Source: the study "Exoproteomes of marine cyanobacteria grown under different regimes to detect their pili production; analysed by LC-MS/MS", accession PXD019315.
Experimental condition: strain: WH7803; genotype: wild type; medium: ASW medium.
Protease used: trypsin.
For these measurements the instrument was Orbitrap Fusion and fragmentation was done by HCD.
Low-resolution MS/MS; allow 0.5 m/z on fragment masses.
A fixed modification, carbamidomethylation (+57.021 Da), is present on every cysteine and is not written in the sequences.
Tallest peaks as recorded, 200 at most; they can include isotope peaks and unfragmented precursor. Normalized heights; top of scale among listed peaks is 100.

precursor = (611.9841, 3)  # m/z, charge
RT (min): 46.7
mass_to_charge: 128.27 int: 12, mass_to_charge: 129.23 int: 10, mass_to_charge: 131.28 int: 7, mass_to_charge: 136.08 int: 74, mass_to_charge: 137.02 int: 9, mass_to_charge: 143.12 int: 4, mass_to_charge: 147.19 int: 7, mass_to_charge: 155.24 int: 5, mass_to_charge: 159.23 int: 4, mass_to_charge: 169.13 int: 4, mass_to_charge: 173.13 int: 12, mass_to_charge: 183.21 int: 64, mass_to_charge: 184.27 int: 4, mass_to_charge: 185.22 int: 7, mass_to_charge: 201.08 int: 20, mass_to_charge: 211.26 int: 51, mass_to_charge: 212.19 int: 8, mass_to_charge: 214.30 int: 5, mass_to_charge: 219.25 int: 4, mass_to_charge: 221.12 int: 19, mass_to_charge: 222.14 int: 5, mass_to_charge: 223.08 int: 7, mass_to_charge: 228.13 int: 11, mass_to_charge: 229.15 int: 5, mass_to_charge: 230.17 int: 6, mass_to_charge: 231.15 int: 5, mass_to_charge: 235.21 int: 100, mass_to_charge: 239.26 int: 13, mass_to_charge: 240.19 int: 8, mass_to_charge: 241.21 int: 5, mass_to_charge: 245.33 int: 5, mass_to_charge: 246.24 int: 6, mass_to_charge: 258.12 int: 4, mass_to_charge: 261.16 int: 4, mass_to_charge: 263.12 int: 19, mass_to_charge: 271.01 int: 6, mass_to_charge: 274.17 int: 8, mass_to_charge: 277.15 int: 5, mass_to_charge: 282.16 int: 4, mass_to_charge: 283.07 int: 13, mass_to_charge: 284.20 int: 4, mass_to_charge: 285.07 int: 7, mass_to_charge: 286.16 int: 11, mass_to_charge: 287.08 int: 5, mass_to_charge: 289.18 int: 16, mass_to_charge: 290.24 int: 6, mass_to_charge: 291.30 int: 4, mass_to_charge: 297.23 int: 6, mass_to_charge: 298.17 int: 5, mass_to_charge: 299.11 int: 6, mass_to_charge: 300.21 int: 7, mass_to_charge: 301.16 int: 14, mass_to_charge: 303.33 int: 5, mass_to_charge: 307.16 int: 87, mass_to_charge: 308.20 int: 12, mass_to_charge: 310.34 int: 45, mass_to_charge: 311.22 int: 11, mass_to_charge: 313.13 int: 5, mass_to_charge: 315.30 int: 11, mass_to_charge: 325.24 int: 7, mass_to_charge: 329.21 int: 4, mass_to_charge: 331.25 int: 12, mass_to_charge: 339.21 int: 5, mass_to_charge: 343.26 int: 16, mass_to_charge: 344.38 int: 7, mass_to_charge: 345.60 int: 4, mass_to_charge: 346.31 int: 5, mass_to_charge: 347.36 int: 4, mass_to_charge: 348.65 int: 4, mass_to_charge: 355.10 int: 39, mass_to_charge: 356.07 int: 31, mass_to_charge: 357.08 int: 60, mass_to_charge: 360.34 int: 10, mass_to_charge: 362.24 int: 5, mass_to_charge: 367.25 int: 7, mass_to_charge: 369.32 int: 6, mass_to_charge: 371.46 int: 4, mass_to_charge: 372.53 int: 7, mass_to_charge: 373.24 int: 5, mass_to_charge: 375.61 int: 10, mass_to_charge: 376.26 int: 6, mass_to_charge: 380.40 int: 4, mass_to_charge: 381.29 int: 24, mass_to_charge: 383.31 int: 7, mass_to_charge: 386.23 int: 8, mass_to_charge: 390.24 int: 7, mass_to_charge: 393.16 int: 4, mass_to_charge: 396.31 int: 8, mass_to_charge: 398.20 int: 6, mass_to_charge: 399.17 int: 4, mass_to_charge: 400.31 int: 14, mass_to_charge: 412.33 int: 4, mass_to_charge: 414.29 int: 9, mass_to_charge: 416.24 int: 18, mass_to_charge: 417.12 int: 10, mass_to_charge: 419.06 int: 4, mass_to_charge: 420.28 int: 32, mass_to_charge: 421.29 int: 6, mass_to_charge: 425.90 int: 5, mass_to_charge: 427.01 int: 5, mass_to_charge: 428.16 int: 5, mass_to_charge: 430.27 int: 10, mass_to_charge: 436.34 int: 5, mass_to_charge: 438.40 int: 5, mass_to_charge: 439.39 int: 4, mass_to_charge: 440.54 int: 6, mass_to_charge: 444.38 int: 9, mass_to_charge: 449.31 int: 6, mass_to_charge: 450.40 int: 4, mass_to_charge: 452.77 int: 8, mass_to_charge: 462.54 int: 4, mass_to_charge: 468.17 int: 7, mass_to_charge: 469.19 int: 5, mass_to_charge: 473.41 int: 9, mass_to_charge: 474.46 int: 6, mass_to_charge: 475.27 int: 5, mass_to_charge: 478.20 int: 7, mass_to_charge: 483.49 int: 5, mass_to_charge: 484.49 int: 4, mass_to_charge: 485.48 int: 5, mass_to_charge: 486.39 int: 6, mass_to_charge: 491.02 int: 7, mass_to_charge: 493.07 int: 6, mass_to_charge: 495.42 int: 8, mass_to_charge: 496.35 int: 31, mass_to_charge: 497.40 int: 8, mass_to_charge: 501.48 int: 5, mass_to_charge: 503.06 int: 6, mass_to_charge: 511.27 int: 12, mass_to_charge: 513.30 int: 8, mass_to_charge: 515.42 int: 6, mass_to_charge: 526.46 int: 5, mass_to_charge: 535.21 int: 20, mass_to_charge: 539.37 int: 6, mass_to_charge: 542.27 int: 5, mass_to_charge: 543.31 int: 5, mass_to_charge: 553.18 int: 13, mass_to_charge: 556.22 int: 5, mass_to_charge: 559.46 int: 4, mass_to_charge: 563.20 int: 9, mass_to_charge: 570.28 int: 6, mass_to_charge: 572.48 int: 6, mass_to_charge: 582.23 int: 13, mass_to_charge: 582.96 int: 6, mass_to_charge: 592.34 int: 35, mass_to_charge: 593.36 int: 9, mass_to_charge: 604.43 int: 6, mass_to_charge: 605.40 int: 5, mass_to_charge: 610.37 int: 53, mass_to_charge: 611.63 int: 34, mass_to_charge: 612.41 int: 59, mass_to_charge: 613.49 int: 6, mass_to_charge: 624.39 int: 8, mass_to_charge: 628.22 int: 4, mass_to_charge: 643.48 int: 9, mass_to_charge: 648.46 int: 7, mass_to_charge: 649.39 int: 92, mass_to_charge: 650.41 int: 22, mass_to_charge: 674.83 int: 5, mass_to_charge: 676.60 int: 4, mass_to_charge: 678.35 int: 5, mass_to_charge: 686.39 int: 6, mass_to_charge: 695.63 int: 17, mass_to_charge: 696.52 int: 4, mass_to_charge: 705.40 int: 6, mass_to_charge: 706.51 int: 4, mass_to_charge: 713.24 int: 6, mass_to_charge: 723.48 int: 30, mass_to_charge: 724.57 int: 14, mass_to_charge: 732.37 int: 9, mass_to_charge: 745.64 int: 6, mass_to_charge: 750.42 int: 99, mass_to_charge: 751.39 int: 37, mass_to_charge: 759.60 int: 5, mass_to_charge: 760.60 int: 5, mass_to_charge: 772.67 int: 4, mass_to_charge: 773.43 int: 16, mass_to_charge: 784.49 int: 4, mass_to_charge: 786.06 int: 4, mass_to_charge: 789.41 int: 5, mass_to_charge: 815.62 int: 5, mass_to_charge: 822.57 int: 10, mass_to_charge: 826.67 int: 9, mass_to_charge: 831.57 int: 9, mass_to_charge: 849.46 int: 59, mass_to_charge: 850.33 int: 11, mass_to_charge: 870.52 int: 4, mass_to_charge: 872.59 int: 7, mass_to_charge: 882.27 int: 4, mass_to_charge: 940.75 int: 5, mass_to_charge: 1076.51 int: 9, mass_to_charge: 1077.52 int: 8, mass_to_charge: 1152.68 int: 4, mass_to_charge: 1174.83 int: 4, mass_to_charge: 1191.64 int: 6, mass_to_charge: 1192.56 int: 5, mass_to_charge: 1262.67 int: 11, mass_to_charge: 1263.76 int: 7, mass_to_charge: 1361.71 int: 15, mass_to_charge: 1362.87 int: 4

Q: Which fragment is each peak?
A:
y1: 147.19
y2: 307.16
y3: 420.28
y4: 535.21
y5: 592.34
y6: 649.39
y7: 750.42
y8: 849.46
y11: 1076.51
y12: 1191.64
y13: 1262.67
y14: 1361.71
b2: 263.12
b3: 360.34
b4: 473.41
b5: 572.48
b6: 643.48
b9: 872.59
y2-18: 289.18
y7-18: 732.37
a2: 235.21
Y immonium: 136.08
y3 M+1: 421.29
y7 M+1: 751.39
y8 M+1: 850.33
y12 M+1: 1192.56
y13 M+1: 1263.76
y14 M+1: 1362.87

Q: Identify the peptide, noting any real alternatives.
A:
1. YVPIVADGGIVTGGDICK: 99%

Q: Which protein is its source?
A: GuaB3 family IMP dehydrogenase-related protein (C7K08_11150, A0A2P7EC79, Synechococcus lacustris), residues 255 to 272.